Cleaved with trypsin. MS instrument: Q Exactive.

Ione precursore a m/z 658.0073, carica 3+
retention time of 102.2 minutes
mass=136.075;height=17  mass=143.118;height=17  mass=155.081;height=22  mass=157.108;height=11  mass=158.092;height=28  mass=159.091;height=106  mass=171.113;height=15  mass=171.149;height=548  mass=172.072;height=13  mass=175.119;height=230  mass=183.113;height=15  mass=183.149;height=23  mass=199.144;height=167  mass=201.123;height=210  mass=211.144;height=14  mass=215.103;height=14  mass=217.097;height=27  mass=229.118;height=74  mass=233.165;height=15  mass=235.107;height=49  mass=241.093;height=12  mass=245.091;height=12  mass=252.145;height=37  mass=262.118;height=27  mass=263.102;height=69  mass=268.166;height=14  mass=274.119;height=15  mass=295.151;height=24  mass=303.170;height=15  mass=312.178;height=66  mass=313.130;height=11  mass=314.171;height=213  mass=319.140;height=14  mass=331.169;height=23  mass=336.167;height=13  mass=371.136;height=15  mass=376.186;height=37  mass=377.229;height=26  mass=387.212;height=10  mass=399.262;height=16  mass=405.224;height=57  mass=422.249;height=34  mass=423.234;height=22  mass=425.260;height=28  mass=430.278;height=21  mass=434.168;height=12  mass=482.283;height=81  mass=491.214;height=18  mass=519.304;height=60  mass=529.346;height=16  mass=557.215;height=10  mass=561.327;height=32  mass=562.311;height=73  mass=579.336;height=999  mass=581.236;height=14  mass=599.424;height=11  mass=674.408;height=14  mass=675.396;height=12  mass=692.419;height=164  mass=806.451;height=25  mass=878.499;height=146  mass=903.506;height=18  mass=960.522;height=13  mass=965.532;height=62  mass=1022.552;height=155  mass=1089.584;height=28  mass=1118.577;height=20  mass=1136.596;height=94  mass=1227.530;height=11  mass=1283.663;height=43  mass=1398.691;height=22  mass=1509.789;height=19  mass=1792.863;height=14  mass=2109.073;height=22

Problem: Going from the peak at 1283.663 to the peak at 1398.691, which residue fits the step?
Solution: The gap is 115.028, which matches aspartate (D), residue mass 115.027.

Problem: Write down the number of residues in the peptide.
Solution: Its length is 17 residues.

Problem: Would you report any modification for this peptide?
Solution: Nope.

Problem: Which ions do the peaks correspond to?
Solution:
143.118: int GL-CO
155.081: int PG
157.108: y_1-H2O
158.092: y_1-NH3
159.091: immonium W
171.113: int GL
171.149: a_2
172.072: int NG
175.119: y_1
183.149: int LP-CO
199.144: b_2
201.123: int DI-CO
211.144: int LP
215.103: int VD
229.118: int DI
235.107: int FD-CO
262.118: int FN
263.102: int FD
268.166: int LPG
274.119: int SW
295.151: y_2-NH3
312.178: y_2
314.171: b_3
319.140: int FNG
376.186: int DIF
405.224: int PGLH
425.260: y_3
434.168: int DFNG
482.283: y_4
491.214: int DIFD
562.311: y_5-NH3
579.336: y_5
675.396: y_6-NH3
692.419: y_6
878.499: y_7
965.532: y_8
1022.552: y_9
1118.577: y_10-H2O
1136.596: y_10
1283.663: y_11
1398.691: y_12

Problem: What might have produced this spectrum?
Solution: VVDIFDFNGSWLPGLHR (near certain, 99%)

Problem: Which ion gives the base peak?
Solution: m/z 579.336 represents y_5, namely the last 5 residues (PGLHR), charge 1+.

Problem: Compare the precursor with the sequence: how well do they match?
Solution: The expected m/z is 658.0074, making the error -0.1 ppm.